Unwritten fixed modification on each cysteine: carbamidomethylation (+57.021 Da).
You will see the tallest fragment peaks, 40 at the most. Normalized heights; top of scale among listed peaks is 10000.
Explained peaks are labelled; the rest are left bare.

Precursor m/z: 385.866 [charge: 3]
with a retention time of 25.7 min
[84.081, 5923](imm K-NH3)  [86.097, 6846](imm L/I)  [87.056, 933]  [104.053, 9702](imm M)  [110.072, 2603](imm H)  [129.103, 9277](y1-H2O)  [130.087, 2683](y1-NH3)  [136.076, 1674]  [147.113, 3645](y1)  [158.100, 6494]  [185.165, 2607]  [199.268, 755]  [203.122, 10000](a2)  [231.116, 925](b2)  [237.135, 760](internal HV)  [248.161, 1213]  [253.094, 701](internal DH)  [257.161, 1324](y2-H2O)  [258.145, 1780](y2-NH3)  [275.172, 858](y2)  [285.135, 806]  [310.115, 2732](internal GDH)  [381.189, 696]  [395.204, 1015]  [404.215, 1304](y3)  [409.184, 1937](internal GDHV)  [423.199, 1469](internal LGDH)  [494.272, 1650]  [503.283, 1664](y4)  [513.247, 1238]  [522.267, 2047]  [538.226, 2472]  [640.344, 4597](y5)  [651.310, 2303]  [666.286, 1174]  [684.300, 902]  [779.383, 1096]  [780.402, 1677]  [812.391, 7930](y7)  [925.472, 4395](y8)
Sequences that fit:
* MVLGDHVEQK	0.99
Modifications: none; Molecular formula: C49H82N14O16S; Calculated monoisotopic mass: 1154.5754 Da; Backbone bonds with an ion: 7 of 9; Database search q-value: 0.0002

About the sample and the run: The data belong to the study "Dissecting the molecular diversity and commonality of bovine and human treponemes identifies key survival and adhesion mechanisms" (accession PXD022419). The sample: organism: Treponema phagedenis; material: cell pellet. Proteolysis was carried out with trypsin. Spectrometer: Q Exactive.